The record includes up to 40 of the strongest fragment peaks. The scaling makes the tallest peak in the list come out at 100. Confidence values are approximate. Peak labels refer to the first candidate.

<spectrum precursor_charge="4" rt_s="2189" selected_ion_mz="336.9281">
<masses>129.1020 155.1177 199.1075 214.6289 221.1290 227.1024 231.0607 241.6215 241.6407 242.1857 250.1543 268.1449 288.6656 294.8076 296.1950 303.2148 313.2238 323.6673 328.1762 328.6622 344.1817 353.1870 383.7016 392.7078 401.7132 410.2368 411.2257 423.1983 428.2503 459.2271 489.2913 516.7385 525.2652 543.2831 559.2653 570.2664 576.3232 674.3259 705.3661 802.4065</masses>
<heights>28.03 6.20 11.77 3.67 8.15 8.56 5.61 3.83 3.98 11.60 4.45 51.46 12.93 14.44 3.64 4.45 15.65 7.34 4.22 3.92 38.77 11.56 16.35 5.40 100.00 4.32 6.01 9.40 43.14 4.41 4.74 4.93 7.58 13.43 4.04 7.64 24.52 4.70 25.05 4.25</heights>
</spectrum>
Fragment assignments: y2 (303.2148), y3 (489.2913), y4 (576.3232), y4 2+ (288.6656), y5 (705.3661), y5 2+ (353.1870), y6 2+ (401.7132), y6 3+ (268.1449), y7 2+ (459.2271), y8 2+ (516.7385), b2 (242.1857), b3 (313.2238), b4 (428.2503), b4 2+ (214.6289), b5 (543.2831), y1-H2O (129.1020), y5-H2O 2+ (344.1817), y6-H2O 2+ (392.7078), b3-NH3 (296.1950), b4-H2O (410.2368), b4-NH3 (411.2257), b5-H2O (525.2652), internal PE-CO (199.1075), internal PE (227.1024), internal DD (231.0607), internal ESWR (559.2653)
Peptide call: KLADDPESWRK [0.99]
Molecular formula: C59H93N17O19
Error: -0.1 ppm
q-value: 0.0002

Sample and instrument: Sample source (organism): Schizosaccharomyces pombe. The study asks which proteins associate with the essential fission yeast G-patch protein Cwf28, to place it within the spliceosome. Native Cwf28-containing complexes were isolated by tandem affinity purification from a TAP-tagged strain and identified by LC-MS/MS. Two biological replicates were each measured in technical duplicate, with no control pulldown. Conditions of this sample: strain: h- cwf28-TAP::KanMX4; genotype: Cwf28 C-terminally TAP-tagged; material: tandem affinity purification eluate from cells; treatment: bait: Cwf28-TAP; medium: YE + 5S, 32 °C; extract: tandem affinity purification, tryptic digest. Digested with trypsin. The mass spectrometer used was LTQ Orbitrap Elite, with HCD as the fragmentation method.